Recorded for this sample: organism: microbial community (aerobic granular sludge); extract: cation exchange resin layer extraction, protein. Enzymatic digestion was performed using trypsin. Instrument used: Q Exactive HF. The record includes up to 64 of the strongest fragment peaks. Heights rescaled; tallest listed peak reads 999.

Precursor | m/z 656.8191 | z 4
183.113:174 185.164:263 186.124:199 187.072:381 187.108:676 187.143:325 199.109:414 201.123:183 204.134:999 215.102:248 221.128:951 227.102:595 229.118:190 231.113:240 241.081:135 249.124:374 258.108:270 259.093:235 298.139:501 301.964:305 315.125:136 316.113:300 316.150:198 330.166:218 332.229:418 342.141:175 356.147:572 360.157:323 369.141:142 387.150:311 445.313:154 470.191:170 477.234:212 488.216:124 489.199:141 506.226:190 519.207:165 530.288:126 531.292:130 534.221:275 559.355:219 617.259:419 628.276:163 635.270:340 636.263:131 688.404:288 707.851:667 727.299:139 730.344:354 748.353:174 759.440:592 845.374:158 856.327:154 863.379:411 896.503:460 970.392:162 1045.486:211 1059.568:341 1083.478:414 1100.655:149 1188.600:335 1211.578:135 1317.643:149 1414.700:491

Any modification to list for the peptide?
None.

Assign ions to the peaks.
183.113 internal-VT-H2O; 186.124 y(2)-H2O; 187.072 internal-GE; 187.108 y(2)-NH3; 199.109 internal-PE-CO; 201.123 internal-VT; 204.134 y(2); 215.102 internal-DV; 221.128 internal-FT-CO; 227.102 internal-PE; 229.118 internal-ID; 231.113 internal-FT-H2O; 241.081 internal-EE-H2O; 249.124 internal-FT; 258.108 b(3); 259.093 internal-EE; 298.139 internal-DVT-H2O; 316.113 internal-GEE; 316.150 internal-DVT; 330.166 internal-TID; 332.229 y(3); 356.147 internal-PEE; 369.141 b(4)-H2O; 387.150 b(4); 445.313 y(4); 477.234 internal-FTID; 506.226 a(5); 519.207 internal-PEEY; 530.288 y(9)²⁺; 534.221 b(5); 559.355 y(5); 617.259 b(6)-H2O; 635.270 b(6); 688.404 y(6); 707.851 y(12)²⁺; 730.344 b(7)-H2O; 748.353 b(7); 759.440 y(7); 845.374 b(8)-H2O; 863.379 b(8); 896.503 y(8); 1045.486 b(10)-H2O; 1059.568 y(9); 1188.600 y(10); 1317.643 y(11); 1414.700 y(12)

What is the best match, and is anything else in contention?
AGEEFTIDVTFPEEYHAENLKGK (99%)